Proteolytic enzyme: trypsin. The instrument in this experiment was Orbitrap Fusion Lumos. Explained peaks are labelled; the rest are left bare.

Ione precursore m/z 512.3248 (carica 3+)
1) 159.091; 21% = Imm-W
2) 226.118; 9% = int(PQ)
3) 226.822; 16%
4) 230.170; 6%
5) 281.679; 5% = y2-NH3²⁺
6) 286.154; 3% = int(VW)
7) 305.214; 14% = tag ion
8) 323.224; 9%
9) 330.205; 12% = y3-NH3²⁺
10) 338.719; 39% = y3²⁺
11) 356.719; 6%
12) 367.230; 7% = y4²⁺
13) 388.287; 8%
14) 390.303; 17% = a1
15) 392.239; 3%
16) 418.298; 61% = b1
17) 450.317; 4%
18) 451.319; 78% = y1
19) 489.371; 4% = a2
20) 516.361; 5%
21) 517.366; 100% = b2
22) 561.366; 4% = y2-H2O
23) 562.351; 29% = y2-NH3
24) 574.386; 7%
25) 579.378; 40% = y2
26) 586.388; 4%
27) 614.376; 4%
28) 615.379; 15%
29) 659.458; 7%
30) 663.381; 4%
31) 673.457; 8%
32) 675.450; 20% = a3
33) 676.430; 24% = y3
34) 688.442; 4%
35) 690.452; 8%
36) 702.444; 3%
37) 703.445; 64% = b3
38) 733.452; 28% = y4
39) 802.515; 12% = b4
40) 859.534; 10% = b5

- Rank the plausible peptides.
  (+304.21)-IVWVGPQK(+304.21) [high]

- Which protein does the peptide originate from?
  Imidazolonepropionase (hutI, Q6MJP9), residues 54 to 61.

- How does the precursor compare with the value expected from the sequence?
  Since the calculated m/z is 512.3249, the error works out to -0.2 ppm.

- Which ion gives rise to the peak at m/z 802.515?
  For m/z 802.515, the assignment is b4: the first 4 residues (IVWV), charge 1+.